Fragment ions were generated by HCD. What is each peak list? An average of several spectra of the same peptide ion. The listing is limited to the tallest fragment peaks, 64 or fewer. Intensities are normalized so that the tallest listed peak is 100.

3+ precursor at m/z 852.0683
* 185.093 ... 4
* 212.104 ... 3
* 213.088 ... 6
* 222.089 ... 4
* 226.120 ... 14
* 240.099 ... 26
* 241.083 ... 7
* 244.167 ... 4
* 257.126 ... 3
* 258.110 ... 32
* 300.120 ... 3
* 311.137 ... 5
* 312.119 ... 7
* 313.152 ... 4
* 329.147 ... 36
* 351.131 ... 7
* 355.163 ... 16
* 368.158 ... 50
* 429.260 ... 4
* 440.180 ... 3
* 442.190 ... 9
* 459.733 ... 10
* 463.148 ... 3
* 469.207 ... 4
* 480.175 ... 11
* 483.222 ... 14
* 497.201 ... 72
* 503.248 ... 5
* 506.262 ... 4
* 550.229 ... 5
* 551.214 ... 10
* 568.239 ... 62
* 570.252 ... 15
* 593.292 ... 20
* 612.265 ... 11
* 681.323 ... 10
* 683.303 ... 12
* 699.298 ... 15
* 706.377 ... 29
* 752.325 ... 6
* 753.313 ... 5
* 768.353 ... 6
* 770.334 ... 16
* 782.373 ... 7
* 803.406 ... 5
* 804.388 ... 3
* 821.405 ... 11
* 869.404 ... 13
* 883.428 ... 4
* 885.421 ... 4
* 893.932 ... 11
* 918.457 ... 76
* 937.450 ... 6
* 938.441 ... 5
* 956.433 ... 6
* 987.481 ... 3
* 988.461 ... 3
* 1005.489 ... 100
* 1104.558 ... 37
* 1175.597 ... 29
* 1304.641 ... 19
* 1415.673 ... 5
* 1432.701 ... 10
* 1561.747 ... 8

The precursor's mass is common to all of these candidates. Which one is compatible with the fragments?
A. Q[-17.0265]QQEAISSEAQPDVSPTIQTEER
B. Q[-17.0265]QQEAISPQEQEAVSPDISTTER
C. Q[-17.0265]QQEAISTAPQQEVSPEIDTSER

B, peptide Q[-17.0265]QQEAISPQEQEAVSPDISTTER. Matched b and y fragment ions: 8 for A, 21 for B and 9 for C.

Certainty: high
Assignments: [(506.262, "y4"), (593.292, "y5 +S"), (706.377, "y6 +I"), (821.405, "y7 +D"), (918.457, "y8 +P"), (459.733, "y8^2+"), (1005.489, "y9 +S"), (503.248, "y9^2+"), (1104.558, "y10 +V"), (1175.597, "y11 +A"), (1304.641, "y12 +E"), (1432.701, "y13 +Q"), (1561.747, "y14 +E"), (893.932, "y16^2+ +PQ"), (937.450, "y17^2+ +S"), (240.099, "b2 +Q[-17.0265]Q"), (368.158, "b3 +Q"), (497.201, "b4 +E"), (568.239, "b5 +A"), (681.323, "b6 +I"), (768.353, "b7 +S"), (987.481, "y9-H2O"), (988.461, "y9-NH3"), (1415.673, "y13-NH3"), (885.421, "y16-NH3^2+"), (222.089, "b2-H2O"), (351.131, "b3-NH3"), (480.175, "b4-NH3"), (550.229, "b5-H2O"), (551.214, "b5-NH3"), (212.104, "a2"), (469.207, "a4"), (185.093, "int(SP)"), (213.088, "int(PD)"), (226.120, "int(PQ)"), (257.126, "int(QQ)"), (258.110, "int(QE)"), (300.120, "int(SPD)"), (311.137, "int(QEA-H2O)"), (313.152, "int(SPQ)"), (329.147, "int(QEA)"), (355.163, "int(PQE)"), (442.190, "int(SPQE)"), (483.222, "int(PQEQ)"), (612.265, "int(PQEQE)"), (683.303, "int(PQEQEA)")]